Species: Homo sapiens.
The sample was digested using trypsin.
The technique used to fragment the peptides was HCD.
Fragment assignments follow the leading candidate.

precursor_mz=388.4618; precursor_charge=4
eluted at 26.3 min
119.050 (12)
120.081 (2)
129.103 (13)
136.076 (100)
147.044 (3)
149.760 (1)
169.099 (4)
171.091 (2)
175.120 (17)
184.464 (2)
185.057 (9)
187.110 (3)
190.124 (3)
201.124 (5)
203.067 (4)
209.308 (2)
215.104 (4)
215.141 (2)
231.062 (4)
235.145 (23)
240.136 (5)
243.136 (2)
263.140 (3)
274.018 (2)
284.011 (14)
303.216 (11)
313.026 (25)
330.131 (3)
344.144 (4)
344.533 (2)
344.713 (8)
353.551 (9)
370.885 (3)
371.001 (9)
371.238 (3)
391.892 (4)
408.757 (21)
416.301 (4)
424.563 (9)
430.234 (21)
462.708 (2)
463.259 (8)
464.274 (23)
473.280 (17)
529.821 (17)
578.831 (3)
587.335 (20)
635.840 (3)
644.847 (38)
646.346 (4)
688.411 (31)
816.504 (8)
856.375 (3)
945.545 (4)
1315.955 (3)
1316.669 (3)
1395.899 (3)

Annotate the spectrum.
136.08 imm Y | 175.12 y1 | 187.11 VD-CO internal | 203.07 DD-CO internal | 215.10 VD internal | 215.14 TI internal | 231.06 DD internal | 235.15 a2 | 243.14 IE internal | 263.14 b2 | 303.22 y2 | 330.13 VDD internal | 344.14 DDI internal | 344.71 y6++ | 353.55 y9+++ | 391.89 y10+++ | 408.76 y7++ | 416.30 y3 | 430.23 y11+++ | 463.26 y12+++ | 464.27 y8-H2O++ | 473.28 y8++ | 529.82 y9++ | 578.83 y10-NH3++ | 587.34 y10++ | 635.84 y11-H2O++ | 644.85 y11++ | 688.41 y6 | 816.50 y7 | 945.55 y8

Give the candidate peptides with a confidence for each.
YVDDIEKGNTIKR, probability 0.99

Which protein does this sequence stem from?
KN motif and ankyrin repeat domain-containing protein 4 (KANK4, Q5T7N3), residues 42 to 54.

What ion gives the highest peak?
m/z 136.076, ion imm Y, the immonium ion of tyrosine.

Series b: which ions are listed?
b2.

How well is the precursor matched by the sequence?
The m/z calculates to 388.4598, so the error is +5.2 ppm.